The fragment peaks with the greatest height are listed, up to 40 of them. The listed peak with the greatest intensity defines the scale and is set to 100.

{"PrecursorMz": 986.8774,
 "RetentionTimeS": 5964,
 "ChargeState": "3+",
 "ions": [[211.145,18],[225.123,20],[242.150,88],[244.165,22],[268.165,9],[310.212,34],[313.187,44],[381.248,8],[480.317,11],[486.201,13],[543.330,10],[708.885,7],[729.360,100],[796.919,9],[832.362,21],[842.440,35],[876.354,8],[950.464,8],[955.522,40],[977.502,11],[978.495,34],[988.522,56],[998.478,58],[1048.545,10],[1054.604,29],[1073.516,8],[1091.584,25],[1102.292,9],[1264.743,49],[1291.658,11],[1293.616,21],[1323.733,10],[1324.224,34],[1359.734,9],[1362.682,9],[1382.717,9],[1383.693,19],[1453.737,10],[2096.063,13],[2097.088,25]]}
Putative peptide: LQAPVLVAAPHSTFFDPIVLLPC(cam)DLPK
Posterior probability: 0.90
Modified residues: carbamidomethylation on C23 | Precursor error: +0.5 ppm | Matched intensity: 57% | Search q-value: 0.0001 | Neutral mass: 2957.610 Da
Ions assigned: 729.360 (y6); 242.150 (b2); 1264.743 (y11); 313.187 (b3); 955.522 (y8); 842.440 (y7); 310.212 (int. PVL); 1054.604 (y9); 244.165 (y2); 225.123 (b2-NH3); 211.145 (int. PI); 2096.063 (y18); 486.201 (int. LPC(cam)D); 480.317 (int. PVLVA); 1323.733 (y24^2+); 1048.545 (y18^2+); 268.165 (int. APV); 381.248 (int. APVL)

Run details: Organisms in this study: Homo sapiens and Mus musculus. The peptides result from digestion with trypsin. Tandem mass spectra were obtained on Q Exactive by means of HCD fragmentation.